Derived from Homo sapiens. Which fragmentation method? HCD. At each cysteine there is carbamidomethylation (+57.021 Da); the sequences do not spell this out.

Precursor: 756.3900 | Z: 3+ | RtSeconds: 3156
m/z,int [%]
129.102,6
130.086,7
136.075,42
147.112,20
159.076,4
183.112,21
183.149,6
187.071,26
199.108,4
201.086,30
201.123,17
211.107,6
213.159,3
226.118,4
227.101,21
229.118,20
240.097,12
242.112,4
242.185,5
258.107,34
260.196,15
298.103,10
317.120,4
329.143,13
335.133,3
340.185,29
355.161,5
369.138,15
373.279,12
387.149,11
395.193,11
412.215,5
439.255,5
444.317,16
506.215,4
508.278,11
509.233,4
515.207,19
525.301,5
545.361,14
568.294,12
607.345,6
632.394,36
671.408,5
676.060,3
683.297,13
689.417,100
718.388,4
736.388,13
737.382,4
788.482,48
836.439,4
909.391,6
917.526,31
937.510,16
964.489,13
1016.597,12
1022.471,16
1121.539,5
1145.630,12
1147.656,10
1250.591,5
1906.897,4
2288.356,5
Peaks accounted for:
y1 +K	147.112
y2 +L	260.196
y3 +L	373.279
y4 +A	444.317
y5 +T	545.361
y6 +S	632.394
y7 +G	689.417
y8 +V	788.482
y9 +E	917.526
y10 +V	1016.597
y11 +E	1145.630
b2 +GE	187.071
b3 +A	258.107
b4 +E	387.149
b5 +Q	515.207
b7 +PA	683.297
b9 +PE	909.391
b10 +L	1022.471
b11 +V	1121.539
b12 +E	1250.591
y1-H2O	129.102
y1-NH3	130.086
y2-H2O	242.185
y7-H2O	671.408
b3-H2O	240.097
b4-H2O	369.138
a2	159.076
int PE-CO	199.108
int EA	201.086
int VE-CO	201.123
int VE-H2O	211.107
int LV	213.159
int QP	226.118
int PE	227.101
int VE	229.118
int AEQ	329.143
int PEL	340.185
int EQP	355.161
int PAPE	395.193
int PELV	439.255
int PELVE	568.294
int PAPELV	607.345
Hits:
1. GEAEQPAPELVEVEVGSTALLK selected as M+1 (fairly high, 90%)
Molecular formula: C99H164N24O36; Calculated mass: 2265.1740 Da; From protein: Cell surface glycoprotein MUC18 (MCAM, P43121); Neutral mass: 2266.148 Da (M+1 peak)